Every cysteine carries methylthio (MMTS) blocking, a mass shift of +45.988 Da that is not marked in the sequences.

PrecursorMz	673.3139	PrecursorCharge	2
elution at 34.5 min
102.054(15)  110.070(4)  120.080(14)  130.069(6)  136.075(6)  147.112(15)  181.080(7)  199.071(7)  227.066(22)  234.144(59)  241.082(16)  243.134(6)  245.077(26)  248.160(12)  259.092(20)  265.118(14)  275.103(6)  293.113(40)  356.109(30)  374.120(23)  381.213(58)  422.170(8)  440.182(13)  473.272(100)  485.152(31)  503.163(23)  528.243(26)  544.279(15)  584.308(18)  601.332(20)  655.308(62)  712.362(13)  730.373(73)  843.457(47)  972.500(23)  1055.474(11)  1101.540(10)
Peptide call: EDEEIEQPQTK
Estimated confidence: 90%
Modifications: none
Chemical formula: C55H88N14O25
Theoretical neutral mass: 1344.6045 Da
From protein: TROVE domain-containing protein (HPBE_LOCUS5746, A0A3P8B1H4)
Protein positions: 302-312
Taxon: Heligmosomoides polygyrus
Observed mass: 1344.613 Da
Ion assignments: {"a1": 102.054, "y1": 147.112, "b2-H2O": 227.066, "internal EE-H2O": 241.082, "internal EI": 243.134, "b2": 245.077, "y2": 248.160, "internal EE": 259.092, "b3-H2O": 356.109, "b3": 374.120, "y4": 473.272, "b4-H2O": 485.152, "b4": 503.163, "y5-NH3": 584.308, "y5": 601.332, "y6-H2O": 712.362, "y6": 730.373, "y7": 843.457, "y8": 972.500, "y9": 1101.540}

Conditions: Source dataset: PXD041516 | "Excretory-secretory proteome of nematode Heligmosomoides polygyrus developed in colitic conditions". Source species: Heligmosomoides polygyrus bakeri. The study compares the excretory-secretory proteins of Heligmosomoides polygyrus bakeri fourth-stage larvae, males and females, that developed in mice with dextran sulphate sodium-induced colitis or in untreated control mice. Larvae were collected six days after infection, cultured by sex, and their secreted proteins identified by LC-MS/MS. The sample: material: excretory-secretory products; time: L4 stage (6 days post infection). Proteolysis: trypsin. The instrument used was LTQ Orbitrap Elite.